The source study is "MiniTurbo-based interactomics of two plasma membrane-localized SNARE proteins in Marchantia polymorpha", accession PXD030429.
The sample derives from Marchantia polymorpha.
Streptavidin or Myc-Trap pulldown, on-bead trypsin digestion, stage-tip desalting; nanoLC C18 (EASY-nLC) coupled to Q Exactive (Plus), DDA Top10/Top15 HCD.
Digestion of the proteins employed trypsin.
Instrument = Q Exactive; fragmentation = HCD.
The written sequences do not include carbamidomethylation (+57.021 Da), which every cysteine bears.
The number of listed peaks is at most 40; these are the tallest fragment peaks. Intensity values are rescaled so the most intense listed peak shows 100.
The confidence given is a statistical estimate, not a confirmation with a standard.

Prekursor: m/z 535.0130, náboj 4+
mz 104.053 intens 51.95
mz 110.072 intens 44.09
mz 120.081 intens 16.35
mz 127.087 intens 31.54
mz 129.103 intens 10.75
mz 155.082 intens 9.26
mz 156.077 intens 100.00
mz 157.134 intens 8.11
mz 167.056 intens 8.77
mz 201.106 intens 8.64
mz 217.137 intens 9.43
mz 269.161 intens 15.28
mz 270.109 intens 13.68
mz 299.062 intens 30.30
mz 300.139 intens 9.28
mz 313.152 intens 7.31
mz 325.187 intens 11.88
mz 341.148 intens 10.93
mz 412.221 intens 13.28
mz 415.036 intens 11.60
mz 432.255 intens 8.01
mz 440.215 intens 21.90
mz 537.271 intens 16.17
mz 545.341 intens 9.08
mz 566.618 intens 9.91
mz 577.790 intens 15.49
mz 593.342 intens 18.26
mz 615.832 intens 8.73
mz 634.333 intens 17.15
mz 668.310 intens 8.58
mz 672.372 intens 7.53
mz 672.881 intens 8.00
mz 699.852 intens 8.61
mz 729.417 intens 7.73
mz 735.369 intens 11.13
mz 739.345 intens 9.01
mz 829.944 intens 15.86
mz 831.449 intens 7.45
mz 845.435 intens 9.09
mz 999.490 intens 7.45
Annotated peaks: 156.077 [y1], 269.161 [y2], 593.342 [y5], 845.435 [y7], 577.790 [y10 2+], 634.333 [y11 2+], 699.852 [y12 2+], 735.369 [y13 2+], 566.618 [y15 3+], 155.082 [b2], 270.109 [b3], 341.148 [b4], 440.215 [b5], 537.271 [b6], 668.310 [b7], 739.345 [b8], 127.087 [a2], 313.152 [a4], 412.221 [a5], 300.139 [internal PMA], 325.187 [internal PNL], 104.053 [immonium M], 110.072 [immonium H]
Leading candidate: GPDAVPMAMLATHHDPNLIH
Match confidence: confident, 99%
Not ruled out: n/a
PTMs: none | Share of listed intensity explained: 72% | Cleavages seen: 13 of 19 | Protein match: RAF-like serine/threonine-protein kinase PRAF (PRAF, A0A2R6XIK6) | Species: Marchantia polymorpha